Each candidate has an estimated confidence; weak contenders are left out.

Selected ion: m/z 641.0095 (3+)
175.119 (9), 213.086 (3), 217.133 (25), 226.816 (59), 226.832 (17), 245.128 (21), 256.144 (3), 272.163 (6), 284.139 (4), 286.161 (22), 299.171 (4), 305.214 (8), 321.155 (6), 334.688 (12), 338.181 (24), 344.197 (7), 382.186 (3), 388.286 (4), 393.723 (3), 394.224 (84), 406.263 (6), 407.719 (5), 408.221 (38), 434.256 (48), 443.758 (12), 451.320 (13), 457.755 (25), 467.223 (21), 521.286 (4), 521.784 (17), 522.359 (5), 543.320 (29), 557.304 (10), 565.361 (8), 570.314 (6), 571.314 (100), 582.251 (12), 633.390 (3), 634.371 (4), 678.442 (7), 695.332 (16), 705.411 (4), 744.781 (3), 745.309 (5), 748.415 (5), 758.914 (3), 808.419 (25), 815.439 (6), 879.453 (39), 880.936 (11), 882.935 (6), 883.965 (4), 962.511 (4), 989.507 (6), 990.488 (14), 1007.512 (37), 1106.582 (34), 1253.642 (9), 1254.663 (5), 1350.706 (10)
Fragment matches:
m/z 175.119: y1 +R
m/z 338.181: y2 +Y
m/z 467.223: y3 +E
m/z 582.251: y4 +D
m/z 695.332: y5 +I
m/z 808.419: y6 +L
m/z 879.453: y7 +A
m/z 1007.512: y8 +Q
m/z 1106.582: y9 +V
m/z 1253.642: y10 +F
m/z 1350.706: y11 +P
m/z 434.256: b1 +[+304.2071]-E
m/z 571.314: b2 +H
m/z 286.161: b2++
m/z 334.688: b3++ +P
m/z 815.439: b4 +F
m/z 408.221: b4++
m/z 457.755: b5++ +V
m/z 521.784: b6++ +Q
m/z 557.304: b7++ +A
m/z 321.155: y2-NH3
m/z 989.507: y8-H2O
m/z 990.488: y8-NH3
m/z 406.263: a1
m/z 543.320: a2
m/z 217.133: int. PF-CO
m/z 245.128: int. PF
m/z 299.171: int. VQA
m/z 344.197: int. PFV
m/z 382.186: int. HPF
m/z 305.214: tag ion
Plausible peptides: {"[+304.2071]-EHPFVQALIDEYR": 0.99}
Theoretical neutral mass: 1920.0066 Da; Precursor error: +0.0 ppm; Bonds covered: 12 of 12; Measured neutral mass: 1920.007 Da
Apparently also in the isolation window: [+304.2071]-TDLNVDPWINK[+304.2071], charge 3, m/z 641.70; its peaks: y1 451.320, b2 521.286, y2 565.361, b3 634.371, y3 678.442, b4 748.415, b6 962.511

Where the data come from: The digesting enzyme was trypsin. What were the spectra measured on? Orbitrap Fusion Lumos.